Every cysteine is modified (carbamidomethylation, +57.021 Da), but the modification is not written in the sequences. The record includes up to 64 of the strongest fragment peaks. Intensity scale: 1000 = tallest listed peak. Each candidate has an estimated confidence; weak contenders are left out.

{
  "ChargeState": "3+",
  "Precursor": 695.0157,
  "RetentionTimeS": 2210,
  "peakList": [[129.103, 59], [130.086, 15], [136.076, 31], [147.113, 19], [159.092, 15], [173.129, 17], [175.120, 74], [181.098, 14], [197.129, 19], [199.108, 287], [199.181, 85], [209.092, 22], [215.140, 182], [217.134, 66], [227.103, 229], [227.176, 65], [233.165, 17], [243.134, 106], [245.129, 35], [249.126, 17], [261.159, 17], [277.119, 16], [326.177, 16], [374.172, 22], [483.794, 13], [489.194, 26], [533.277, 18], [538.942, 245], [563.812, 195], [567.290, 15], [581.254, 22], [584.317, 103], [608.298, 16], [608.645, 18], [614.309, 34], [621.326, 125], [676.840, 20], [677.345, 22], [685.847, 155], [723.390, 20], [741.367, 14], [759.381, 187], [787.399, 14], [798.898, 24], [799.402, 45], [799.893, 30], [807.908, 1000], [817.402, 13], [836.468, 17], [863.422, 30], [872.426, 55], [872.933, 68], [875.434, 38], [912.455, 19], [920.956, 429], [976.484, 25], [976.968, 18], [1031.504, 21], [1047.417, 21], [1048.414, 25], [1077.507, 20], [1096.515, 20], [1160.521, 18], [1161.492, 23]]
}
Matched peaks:
m/z 175.120: y1 +R
m/z 584.317: y6
m/z 483.794: y9²⁺ +LLR
m/z 563.812: y10²⁺ +C
m/z 621.326: y11²⁺ +N(deam)
m/z 685.847: y12²⁺ +E
m/z 759.381: y13²⁺ +F
m/z 807.908: y14²⁺ +P
m/z 872.426: y15²⁺ +E
m/z 920.956: y16²⁺ +P
m/z 614.309: y16³⁺
m/z 243.134: b2 +IE
m/z 798.898: b13²⁺
m/z 567.290: y6-NH3
m/z 723.390: y7-NH3
m/z 836.468: y8-NH3
m/z 676.840: y12-H2O²⁺
m/z 799.402: y14-NH3²⁺
m/z 863.422: y15-H2O²⁺
m/z 976.968: y17-NH3²⁺
m/z 741.367: b12-H2O²⁺
m/z 215.140: a2
m/z 199.108: EP-CO internal
m/z 199.181: LL-CO internal
m/z 209.092: EP-H2O internal
m/z 217.134: PF-CO internal
m/z 227.103: EP internal
m/z 227.176: LL internal
m/z 245.129: PF internal
m/z 249.126: FE-CO internal
m/z 277.119: FE internal
m/z 374.172: EPF internal
m/z 677.345: y12-H2O²⁺ iso1
m/z 872.933: y15²⁺ iso1
Candidate: IEPEPFEN(deam)CLLRPGSPAR - 99%
Theoretical neutral mass: 2082.0204 Da
Mass error: +2.3 ppm
Matched intensity: 81%
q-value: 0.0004
Protein match: Glutathione synthetase (GSS, P48637)
Order not shown by the fragments: I1-E2, L10-R12, G14-A17

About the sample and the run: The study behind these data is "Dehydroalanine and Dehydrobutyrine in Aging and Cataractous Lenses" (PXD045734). The sample originates from Homo sapiens. Sample conditions: material: lens fiber cells; extract: urea-insoluble fraction. Enzyme used for proteolysis: trypsin. Peptides were fragmented with HCD and the spectra were recorded on Q Exactive.